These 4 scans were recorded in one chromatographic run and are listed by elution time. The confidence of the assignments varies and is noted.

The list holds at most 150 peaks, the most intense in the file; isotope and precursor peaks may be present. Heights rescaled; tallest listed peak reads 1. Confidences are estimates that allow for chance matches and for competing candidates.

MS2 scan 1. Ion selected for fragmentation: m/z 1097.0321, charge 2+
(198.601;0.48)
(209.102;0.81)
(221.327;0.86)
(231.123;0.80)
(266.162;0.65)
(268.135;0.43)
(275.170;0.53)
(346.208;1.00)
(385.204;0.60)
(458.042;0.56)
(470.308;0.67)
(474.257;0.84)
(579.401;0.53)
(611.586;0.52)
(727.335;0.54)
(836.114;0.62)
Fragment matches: y(3) +GAK at 275.170, y(4) +A at 346.208, b(2) +KH at 266.162, b(4) +HA at 474.257, b(3)-H2O at 385.204, b(13)-H2O(2+) at 727.335
Proposed sequence: KHHAPYGVFEGM(ox)TIFDAGAK isolated at M+1 (prob. 60%) or something unlisted (prob. 40%)

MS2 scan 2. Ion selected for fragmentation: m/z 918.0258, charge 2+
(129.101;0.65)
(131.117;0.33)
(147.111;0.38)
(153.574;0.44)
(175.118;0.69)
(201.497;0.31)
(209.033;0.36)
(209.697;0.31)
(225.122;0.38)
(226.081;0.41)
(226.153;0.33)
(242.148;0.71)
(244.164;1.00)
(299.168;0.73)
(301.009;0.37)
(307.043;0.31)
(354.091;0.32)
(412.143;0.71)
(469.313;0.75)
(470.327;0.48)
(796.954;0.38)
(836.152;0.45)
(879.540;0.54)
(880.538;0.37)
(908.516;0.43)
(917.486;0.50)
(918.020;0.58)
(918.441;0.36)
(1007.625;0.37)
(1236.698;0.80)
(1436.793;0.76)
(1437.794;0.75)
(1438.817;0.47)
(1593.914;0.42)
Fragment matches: y(1) +R at 175.118, y(7) at 879.540, y(8) +K at 1007.625, y(10) +ND at 1236.698, y(12) +SI at 1436.793, y(14)(2+) +GV at 796.954, b(2) +LQ at 242.148, b(3) +G at 299.168, b(2)-NH3 at 225.122, precursor-H2O(2+) at 908.516, y(7)+i at 880.538, y(12)+i at 1437.794
Proposed sequence: LQGVSINDKHIEIIVR isolated at M+1 (prob. 90%)
Molecular formula: C81H140N24O24 | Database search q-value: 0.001

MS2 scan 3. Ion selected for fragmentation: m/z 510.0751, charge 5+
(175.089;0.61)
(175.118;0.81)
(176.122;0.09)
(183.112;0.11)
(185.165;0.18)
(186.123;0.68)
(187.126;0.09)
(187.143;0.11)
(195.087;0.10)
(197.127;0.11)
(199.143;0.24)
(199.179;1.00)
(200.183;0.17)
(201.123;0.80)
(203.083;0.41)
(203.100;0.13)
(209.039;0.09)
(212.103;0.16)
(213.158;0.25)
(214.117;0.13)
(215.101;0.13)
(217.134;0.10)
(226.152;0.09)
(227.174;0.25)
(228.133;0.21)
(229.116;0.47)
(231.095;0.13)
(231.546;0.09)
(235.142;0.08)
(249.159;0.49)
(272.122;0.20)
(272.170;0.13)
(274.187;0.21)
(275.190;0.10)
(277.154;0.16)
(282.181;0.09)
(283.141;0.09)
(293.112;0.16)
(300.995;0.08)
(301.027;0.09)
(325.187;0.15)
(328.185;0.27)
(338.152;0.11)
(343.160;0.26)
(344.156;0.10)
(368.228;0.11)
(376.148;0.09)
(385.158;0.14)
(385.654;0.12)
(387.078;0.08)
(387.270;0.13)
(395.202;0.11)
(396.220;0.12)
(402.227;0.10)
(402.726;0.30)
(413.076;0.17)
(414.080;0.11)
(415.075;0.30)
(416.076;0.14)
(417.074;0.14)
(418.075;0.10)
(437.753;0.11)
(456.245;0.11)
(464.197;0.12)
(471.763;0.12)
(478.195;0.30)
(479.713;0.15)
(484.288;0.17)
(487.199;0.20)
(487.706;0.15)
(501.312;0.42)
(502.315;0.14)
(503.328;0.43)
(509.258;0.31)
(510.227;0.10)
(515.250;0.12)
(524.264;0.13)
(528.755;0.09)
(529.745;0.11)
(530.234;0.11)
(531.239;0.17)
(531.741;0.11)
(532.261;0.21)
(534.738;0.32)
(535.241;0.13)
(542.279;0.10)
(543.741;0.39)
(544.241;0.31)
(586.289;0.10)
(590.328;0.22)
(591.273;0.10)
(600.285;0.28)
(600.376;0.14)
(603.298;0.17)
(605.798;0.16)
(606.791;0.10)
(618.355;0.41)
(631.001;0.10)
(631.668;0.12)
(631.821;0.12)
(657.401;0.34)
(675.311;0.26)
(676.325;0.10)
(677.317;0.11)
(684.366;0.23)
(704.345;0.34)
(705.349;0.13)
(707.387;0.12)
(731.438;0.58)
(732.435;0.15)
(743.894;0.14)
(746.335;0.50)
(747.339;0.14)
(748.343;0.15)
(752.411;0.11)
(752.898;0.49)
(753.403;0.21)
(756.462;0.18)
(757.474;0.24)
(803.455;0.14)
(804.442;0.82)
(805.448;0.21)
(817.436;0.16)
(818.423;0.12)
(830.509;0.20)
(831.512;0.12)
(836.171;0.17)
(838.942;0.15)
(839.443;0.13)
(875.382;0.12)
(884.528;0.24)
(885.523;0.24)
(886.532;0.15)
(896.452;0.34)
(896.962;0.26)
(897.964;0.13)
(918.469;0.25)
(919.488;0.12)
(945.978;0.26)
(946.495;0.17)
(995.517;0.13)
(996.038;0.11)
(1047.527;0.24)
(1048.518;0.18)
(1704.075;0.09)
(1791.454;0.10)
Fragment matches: y(1) +R at 175.118, y(4) +TVK at 503.328, y(5) +D at 618.355, y(6) +L at 731.438, y(7) +V at 830.509, y(12)(2+) at 684.366, y(13)(2+) +H at 752.898, y(15)(2+) +TA at 838.942, y(16)(2+) +D at 896.452, y(17)(2+) +V at 945.978, y(17)(3+) at 631.001, y(18)(2+) +V at 995.517, b(3) +AGV at 228.133, b(4) +D at 343.160, b(5) +L at 456.245, y(13)-H2O(2+) at 743.894, internal GVD at 272.122, internal VDL at 328.185, internal SQQ at 344.156, y(1)+i at 176.122, y(6)+i at 732.435, y(13)(2+)+i at 753.403, y(7)+i at 831.512, y(15)(2+)+i at 839.443
Proposed sequence: AGVDLVVVDTAHGHSQQVLDTVKR isolated at M+2 (prob. 99%)
Molecular formula: C109H182N34O36 | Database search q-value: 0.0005

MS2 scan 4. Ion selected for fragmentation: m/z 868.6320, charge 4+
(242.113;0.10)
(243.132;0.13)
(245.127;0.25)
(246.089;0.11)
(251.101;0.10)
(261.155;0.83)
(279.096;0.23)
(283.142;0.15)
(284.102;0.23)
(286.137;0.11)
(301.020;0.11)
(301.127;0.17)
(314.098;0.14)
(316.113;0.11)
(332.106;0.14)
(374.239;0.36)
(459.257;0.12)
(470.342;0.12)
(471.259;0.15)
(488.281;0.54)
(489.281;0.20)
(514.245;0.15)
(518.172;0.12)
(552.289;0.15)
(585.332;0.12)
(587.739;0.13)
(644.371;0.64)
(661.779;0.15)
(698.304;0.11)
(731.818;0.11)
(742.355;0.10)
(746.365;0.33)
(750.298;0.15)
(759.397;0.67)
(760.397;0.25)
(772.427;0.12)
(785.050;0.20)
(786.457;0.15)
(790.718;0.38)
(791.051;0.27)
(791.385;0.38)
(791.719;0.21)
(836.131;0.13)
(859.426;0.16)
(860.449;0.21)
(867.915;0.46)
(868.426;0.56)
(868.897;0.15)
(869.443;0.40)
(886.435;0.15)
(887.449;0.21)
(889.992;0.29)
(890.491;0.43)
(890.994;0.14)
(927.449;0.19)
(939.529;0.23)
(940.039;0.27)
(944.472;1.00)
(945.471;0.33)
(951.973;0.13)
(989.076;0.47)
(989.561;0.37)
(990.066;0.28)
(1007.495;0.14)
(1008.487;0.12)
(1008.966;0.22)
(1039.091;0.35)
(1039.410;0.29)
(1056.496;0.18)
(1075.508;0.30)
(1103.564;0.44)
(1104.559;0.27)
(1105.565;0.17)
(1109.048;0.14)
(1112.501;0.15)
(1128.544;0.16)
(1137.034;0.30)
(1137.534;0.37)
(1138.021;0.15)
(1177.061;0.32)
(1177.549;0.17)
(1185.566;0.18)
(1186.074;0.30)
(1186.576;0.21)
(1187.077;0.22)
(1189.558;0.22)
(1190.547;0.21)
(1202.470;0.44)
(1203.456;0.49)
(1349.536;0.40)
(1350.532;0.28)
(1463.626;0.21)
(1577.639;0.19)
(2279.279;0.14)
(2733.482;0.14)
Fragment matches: y(3) +GGK at 261.155, y(4) +L at 374.239, y(5) +N at 488.281, y(7) +GV at 644.371, y(8) +D at 759.397, y(9) +Q at 887.449, y(10) +G at 944.472, y(11) +M at 1075.508, y(12) +N at 1189.558, b(2) +YD at 279.096, b(9) at 1039.410, b(10) +Y at 1202.470, b(11) +F at 1349.536, b(12)(2+) +I at 731.818, b(13) +D at 1577.639, y(5)-NH3 at 471.259, y(10)-NH3 at 927.449, a(2) at 251.101, internal EGV at 286.137, internal DSE-H2O at 314.098, internal EEG at 316.113, internal DSE at 332.106, y(5)+i at 489.281, y(8)+i at 760.397, y(10)+i at 945.471, b(11)+i at 1350.532
Proposed sequence: YDQTSHSGYYFIDSEEGVW(ox)NMGQDGVNLGGK isolated at M+2 (prob. 85%) or something unlisted (prob. 15%)
Molecular formula: C151H213N39O54S

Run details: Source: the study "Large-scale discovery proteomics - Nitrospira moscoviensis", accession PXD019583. The sample under study is from Nitrospira moscoviensis. Sample details: run type: fraction series; strain: M-1; genome: NZ_CP011801.1; material: cells; medium: NOB mineral salts medium with nitrite; setting: membrane bioreactor, steady state; extract: soluble protein fraction, high pH reversed-phase fractionated; fraction: high pH fraction 6. enzyme=trypsin. Analysis was carried out on Q Exactive.